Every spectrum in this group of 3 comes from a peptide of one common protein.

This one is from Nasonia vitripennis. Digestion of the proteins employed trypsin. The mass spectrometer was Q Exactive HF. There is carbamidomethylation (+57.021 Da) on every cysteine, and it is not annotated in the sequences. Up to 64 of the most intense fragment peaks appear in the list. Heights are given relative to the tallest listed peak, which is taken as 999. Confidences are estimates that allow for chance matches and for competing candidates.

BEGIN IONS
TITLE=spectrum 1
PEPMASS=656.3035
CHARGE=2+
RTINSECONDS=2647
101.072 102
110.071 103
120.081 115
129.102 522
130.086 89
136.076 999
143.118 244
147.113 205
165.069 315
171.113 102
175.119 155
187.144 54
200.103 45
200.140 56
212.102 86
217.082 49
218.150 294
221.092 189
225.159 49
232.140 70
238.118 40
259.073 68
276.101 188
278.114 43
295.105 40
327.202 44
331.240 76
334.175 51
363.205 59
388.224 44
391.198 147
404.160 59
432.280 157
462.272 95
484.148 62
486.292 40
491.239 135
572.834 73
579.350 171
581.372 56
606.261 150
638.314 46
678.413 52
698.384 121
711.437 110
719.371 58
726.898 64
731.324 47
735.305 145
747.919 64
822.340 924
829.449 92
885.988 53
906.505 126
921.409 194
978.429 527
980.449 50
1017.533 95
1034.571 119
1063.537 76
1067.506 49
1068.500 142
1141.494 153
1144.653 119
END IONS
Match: GLYGVSEDCVGR
ID confidence: 99%
Explained peaks: 175.119 -> y1; 232.140 -> y2; 491.239 -> y4; 606.261 -> y5; 735.305 -> y6; 822.340 -> y7; 921.409 -> y8; 978.429 -> y9; 1141.494 -> y10; 171.113 -> b2; 334.175 -> b3; 391.198 -> b4; 143.118 -> a2; 363.205 -> a4; 217.082 -> internal SE; 221.092 -> internal YG; 136.076 -> Y immonium
Likely also present: M(+15.99)QQNNVFTIAK [z=2] - 147.113 -> y1; 218.150 -> y2; 276.101 -> b2; 404.160 -> b3; 432.280 -> y4; 579.350 -> y5; 906.505 -> y8

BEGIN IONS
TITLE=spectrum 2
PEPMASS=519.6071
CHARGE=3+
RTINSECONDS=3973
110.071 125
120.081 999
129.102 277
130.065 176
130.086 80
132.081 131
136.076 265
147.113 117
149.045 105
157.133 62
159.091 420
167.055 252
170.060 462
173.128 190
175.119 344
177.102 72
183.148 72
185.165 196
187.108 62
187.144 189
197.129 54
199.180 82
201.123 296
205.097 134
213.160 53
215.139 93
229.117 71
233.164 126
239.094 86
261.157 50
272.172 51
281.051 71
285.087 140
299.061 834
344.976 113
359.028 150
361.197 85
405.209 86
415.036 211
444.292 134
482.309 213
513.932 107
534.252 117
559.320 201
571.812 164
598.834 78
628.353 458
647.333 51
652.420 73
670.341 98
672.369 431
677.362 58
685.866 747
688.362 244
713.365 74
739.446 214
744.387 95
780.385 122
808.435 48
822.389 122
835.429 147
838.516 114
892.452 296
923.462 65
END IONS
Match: WDLLREPLETER
ID confidence: 99%
Explained peaks: 175.119 -> y1; 405.209 -> y3; 534.252 -> y4; 647.333 -> y5; 744.387 -> y6; 571.812 -> y9^2; 628.353 -> y10^2; 685.866 -> y11^2; 513.932 -> prec-NH3^3; 159.091 -> W immonium

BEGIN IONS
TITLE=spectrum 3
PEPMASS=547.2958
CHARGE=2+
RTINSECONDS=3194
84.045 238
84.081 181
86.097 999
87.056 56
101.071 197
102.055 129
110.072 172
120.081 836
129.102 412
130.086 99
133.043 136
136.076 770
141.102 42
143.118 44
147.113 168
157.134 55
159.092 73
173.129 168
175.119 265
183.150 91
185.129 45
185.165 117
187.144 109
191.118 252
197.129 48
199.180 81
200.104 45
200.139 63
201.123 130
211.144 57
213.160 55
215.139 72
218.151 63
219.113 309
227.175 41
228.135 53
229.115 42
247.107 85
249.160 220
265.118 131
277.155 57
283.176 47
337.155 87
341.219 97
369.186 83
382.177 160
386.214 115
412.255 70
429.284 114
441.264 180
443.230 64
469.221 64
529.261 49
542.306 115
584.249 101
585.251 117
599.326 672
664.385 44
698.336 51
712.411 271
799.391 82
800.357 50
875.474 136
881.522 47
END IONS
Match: AFYIGGVPNR
ID confidence: 99%
Explained peaks: 175.119 -> y1; 386.214 -> y3; 542.306 -> y5; 599.326 -> y6; 712.411 -> y7; 875.474 -> y8; 219.113 -> b2; 382.177 -> b3; 369.186 -> y3-NH3; 191.118 -> a2; 197.129 -> internal VP; 228.135 -> internal IGG; 249.160 -> internal YI-CO; 277.155 -> internal YI; 86.097 -> L/I immonium; 87.056 -> N immonium; 120.081 -> F immonium; 136.076 -> Y immonium

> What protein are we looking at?
Neurexin-4 (A0A7M7Q7P0).

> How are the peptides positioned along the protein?
WDLLREPLETER (186-197), AFYIGGVPNR (295-304), GLYGVSEDCVGR (939-950).

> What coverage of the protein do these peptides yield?
34 of 1269 residues covered (3%).